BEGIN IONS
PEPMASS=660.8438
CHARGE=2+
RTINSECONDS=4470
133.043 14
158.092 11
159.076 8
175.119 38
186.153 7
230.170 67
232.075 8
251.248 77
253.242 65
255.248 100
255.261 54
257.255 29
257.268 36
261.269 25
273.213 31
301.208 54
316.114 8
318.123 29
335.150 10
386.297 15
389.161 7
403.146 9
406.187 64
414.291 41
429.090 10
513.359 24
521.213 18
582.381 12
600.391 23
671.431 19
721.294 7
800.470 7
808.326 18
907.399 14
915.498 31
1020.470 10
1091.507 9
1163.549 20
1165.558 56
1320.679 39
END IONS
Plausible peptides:
* [TMT6plex]-ALVSAEDAC[Carbamidomethyl]R (confidence 99%)
Modified residues: a TMT 6/10/11-plex tag on the N-terminus and carbamidomethylation on C9; Monoisotopic mass: 1319.6706 Da; Error: +1.8 ppm; Cleavages seen: 9 of 9; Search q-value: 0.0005; Precursor neutral mass: 1319.673 Da
Labelled peaks:
ion	m/z
imm(C(cam))	133.04
y1-NH3	158.09
int SA	159.08
y1	175.12
intact tag	230.17
int AC[Carbamidomethyl]	232.08
a1	273.21
b1	301.21
int AED	316.11
y2-NH3	318.12
y2	335.15
a2	386.30
y3-NH3	389.16
int SAED	403.15
y3	406.19
b2	414.29
b3	513.36
y4	521.21
b4-H2O	582.38
b4	600.39
b5	671.43
y6	721.29
b6	800.47
y7	808.33
y8	907.40
b7	915.50
y9	1020.47
precursor	1320.68

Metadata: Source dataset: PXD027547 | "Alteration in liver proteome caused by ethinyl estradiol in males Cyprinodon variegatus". Source organism: Cyprinodon variegatus. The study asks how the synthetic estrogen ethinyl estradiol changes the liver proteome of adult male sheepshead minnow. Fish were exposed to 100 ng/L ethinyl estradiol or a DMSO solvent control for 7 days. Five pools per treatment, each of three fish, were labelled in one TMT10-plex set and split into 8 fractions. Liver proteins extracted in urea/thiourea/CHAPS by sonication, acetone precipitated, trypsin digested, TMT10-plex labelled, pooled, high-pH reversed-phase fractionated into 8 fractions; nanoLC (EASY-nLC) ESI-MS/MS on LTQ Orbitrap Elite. The sample: run type: fraction series; material: liver; sex: male; TMT mix: 5 ethinyl estradiol 100 ng/L pools and 5 solvent control (DMSO) pools; time: 7 days exposure. Digestion: trypsin. Instrument: LTQ Orbitrap Elite.